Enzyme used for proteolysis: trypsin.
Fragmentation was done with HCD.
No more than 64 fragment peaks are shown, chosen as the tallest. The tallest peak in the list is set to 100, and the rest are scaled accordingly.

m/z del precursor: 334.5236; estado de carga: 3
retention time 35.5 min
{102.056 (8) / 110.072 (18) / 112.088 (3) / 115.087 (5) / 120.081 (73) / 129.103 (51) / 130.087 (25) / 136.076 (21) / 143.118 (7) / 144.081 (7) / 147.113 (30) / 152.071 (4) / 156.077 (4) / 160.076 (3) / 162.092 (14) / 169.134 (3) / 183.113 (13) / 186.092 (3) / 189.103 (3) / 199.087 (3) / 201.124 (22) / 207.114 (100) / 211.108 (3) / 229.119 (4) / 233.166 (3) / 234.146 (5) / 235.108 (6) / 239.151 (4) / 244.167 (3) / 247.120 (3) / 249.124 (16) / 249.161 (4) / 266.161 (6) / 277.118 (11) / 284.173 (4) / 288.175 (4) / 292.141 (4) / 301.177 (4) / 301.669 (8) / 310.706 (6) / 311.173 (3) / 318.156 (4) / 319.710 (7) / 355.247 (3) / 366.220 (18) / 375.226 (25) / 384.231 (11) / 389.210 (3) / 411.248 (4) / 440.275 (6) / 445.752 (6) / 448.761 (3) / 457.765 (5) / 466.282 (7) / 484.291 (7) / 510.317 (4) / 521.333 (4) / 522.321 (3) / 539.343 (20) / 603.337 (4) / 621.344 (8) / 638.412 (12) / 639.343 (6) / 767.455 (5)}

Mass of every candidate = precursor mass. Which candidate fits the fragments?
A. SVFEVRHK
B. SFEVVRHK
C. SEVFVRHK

Answer: B

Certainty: 99%
What each peak is:
* 102.056 = immonium E
* 110.072 = immonium H
* 112.088 = immonium R-NH3
* 120.081 = immonium F
* 129.103 = y1-H2O
* 130.087 = y1-NH3
* 147.113 = y1
* 201.124 = internal EV-CO
* 207.114 = a2
* 211.108 = internal EV-H2O
* 229.119 = internal EV
* 235.108 = b2
* 249.124 = internal FE-CO
* 266.161 = y2-H2O
* 277.118 = internal FE
* 284.173 = y2
* 319.710 = y5²⁺
* 355.247 = internal VVR
* 375.226 = y6-H2O²⁺
* 384.231 = y6²⁺
* 440.275 = y3
* 448.761 = y7-H2O²⁺
* 457.765 = y7²⁺
* 484.291 = internal EVVR
* 521.333 = y4-H2O
* 522.321 = y4-NH3
* 539.343 = y4
* 638.412 = y5
* 767.455 = y6